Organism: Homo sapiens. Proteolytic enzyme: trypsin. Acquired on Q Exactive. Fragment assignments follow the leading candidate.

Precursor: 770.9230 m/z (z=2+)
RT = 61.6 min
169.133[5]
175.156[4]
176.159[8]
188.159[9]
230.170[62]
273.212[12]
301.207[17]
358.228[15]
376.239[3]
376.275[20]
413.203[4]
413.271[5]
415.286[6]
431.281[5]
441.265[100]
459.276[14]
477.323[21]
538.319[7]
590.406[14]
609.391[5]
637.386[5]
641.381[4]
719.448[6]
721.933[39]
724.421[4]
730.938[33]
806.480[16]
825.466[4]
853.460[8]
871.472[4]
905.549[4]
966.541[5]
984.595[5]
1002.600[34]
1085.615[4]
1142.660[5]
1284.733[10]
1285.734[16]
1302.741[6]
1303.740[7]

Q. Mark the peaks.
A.
- 376.28: y1+
- 477.32: y2+
- 590.41: y3+
- 719.45: y4+
- 806.48: y5+
- 905.55: y6+
- 1002.60: y7+
- 301.21: b1+
- 358.23: b2+
- 984.60: y7-H2O+
- 1142.66: y9-H3PO4+
- 441.27: b3-H3PO4+
- 538.32: b4-H3PO4+
- 637.39: b5-H3PO4+
- 724.42: b6-H3PO4+
- 853.46: b7-H3PO4+
- 966.54: b8-H3PO4+
- 273.21: a1+
- 721.93: precursor-H3PO4++
- 413.20: int. PVSE
- 230.17: cleaved tag

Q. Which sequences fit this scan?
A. [TMT6plex]-AGT[Phospho]PVSELTK[TMT6plex]
Confidence: high

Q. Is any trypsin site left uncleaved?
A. It has none.

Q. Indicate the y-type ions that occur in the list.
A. y1, y2, y3, y4, y5, y6 and y7.

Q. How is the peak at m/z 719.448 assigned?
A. The annotation at m/z 719.448 is y4+, which stands for the last 4 residues (ELTK), charge 1+.

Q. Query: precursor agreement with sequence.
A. By calculation the m/z is 770.9230, which means an error of 0.0 ppm.